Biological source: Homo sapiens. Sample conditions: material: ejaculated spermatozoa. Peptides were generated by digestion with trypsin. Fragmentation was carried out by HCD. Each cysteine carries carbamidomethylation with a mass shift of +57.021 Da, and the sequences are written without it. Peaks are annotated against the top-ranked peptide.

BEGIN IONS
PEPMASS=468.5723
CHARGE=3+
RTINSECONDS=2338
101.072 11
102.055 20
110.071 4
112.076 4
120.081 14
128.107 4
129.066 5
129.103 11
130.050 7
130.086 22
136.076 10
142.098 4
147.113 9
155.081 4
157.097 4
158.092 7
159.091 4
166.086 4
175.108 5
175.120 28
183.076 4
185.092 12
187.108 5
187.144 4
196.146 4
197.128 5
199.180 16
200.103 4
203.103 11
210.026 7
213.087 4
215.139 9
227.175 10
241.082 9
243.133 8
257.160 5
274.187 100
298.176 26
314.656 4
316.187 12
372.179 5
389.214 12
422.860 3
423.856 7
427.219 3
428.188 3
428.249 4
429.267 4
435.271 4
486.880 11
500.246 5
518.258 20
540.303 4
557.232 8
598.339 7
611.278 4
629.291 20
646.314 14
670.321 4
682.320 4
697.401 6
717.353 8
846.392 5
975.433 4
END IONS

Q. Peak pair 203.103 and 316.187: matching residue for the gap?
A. The spacing comes out at 113.084. That corresponds to leucine or isoleucine (L/I), residue mass 113.084.

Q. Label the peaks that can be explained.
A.
mz,ion
101.072,immonium Q
102.055,immonium E
158.092,y1-NH3
175.108,a2
175.120,y1
185.092,b2-H2O
187.144,int TL-CO
197.128,int TL-H2O
199.180,int LL-CO
200.103,int AQ
203.103,b2
215.139,int TL
227.175,int LL
243.133,int LE
257.160,y2-NH3
274.187,y2
298.176,b3-H2O
314.656,y5-H2O^2
316.187,b3
372.179,int LEE
389.214,y3
429.267,b4
500.246,y4-H2O
518.258,y4
540.303,b5-H2O
629.291,y5-NH3
646.314,y5
717.353,y6
846.392,y7
975.433,y8

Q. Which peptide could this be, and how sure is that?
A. TTLLEEAQEDVR [near certain]